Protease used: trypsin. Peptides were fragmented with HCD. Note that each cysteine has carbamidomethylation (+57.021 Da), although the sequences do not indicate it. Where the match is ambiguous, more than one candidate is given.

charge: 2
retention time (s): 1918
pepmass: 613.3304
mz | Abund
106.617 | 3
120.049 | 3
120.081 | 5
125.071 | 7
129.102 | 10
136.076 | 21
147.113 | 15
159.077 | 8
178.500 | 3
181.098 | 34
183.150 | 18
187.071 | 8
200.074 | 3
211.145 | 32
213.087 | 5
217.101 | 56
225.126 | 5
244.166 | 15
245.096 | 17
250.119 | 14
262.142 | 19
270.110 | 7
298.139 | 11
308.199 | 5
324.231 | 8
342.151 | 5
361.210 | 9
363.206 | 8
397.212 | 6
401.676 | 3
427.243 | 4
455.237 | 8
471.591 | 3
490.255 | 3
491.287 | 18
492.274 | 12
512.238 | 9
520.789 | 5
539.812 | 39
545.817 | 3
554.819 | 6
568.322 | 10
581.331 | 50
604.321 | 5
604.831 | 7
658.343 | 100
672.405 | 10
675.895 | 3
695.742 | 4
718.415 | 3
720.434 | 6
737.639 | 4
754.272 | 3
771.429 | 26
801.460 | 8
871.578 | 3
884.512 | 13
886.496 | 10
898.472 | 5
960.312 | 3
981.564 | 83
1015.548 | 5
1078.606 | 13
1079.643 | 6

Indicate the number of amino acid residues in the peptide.
The peptide is 11 residues long.

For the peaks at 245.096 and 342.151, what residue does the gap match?
For a gap of 97.055, the match is proline (P), with residue mass 97.053.

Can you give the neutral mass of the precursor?
1224.646 Da, from (m/z − 1.00728) × 2.

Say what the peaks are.
147.113 = y(1) +K | 262.142 = y(2) +D | 361.210 = y(3) +V | 490.255 = y(4) +E | 658.343 = y(6) +PA | 771.429 = y(7) +I | 884.512 = y(8) +L | 981.564 = y(9) +P | 491.287 = y(9)^2+ | 1078.606 = y(10) +P | 539.812 = y(10)^2+ | 245.096 = b(2) +M[Oxidation]P | 342.151 = b(3) +P | 455.237 = b(4) +L | 568.322 = b(5) +I | 129.102 = y(1)-H2O | 181.098 = b(2)-CH4SO | 801.460 = b(8)-CH4SO | 1015.548 = b(10)-CH4SO | 120.049 = a(1) | 217.101 = a(2) | 427.243 = a(4) | 581.331 = parent-CH4SO^2+ | 604.321 = parent-H2O^2+ | 183.150 = int. PL-CO | 211.145 = int. PL | 298.139 = int. PAE | 308.199 = int. PPL | 324.231 = int. PLI | 397.212 = int. PAEV | 512.238 = int. PAEVD

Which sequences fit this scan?
M[Oxidation]PPLIPAEVDK (confident, 99%)